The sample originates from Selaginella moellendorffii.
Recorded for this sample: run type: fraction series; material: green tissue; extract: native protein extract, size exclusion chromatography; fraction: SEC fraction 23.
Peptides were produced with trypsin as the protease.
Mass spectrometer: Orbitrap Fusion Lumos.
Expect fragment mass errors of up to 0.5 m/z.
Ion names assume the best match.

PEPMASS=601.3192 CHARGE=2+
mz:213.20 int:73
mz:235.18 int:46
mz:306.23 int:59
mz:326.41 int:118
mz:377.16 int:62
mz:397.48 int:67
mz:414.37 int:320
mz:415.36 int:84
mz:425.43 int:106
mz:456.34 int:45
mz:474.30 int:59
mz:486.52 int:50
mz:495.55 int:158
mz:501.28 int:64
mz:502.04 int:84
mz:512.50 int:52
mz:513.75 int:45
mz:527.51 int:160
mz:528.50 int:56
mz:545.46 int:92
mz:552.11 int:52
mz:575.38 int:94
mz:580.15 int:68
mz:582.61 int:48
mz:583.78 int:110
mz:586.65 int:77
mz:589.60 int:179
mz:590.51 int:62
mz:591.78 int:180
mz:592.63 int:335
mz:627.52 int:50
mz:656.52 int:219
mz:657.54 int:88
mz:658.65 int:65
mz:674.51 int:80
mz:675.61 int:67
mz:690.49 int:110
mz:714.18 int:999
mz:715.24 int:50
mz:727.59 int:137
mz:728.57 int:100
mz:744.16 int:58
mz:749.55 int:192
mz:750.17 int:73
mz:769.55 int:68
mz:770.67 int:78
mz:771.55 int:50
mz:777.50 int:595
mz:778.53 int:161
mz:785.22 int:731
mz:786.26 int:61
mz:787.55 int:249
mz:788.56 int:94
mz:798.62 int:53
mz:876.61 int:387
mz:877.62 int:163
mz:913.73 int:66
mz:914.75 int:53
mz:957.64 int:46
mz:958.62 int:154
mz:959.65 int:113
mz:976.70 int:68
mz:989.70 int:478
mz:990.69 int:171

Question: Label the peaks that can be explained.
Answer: 575.38: y5, 690.49: y6 +D, 777.50: y7 +S, 876.61: y8 +V, 989.70: y9 +L, 495.55: y9²⁺, 552.11: y10²⁺ +L, 213.20: b2 +VL, 326.41: b3 +L, 425.43: b4 +V, 512.50: b5 +S, 627.52: b6 +D, 397.48: a4, 592.63: prec-H2O²⁺, 778.53: y7+i, 877.62: y8+i, 990.69: y9+i

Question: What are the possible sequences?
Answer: VLLVSDPDTDK (0.99)

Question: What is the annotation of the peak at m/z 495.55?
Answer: m/z 495.55 is y9²⁺: the last 9 residues (LVSDPDTDK), charge 2+.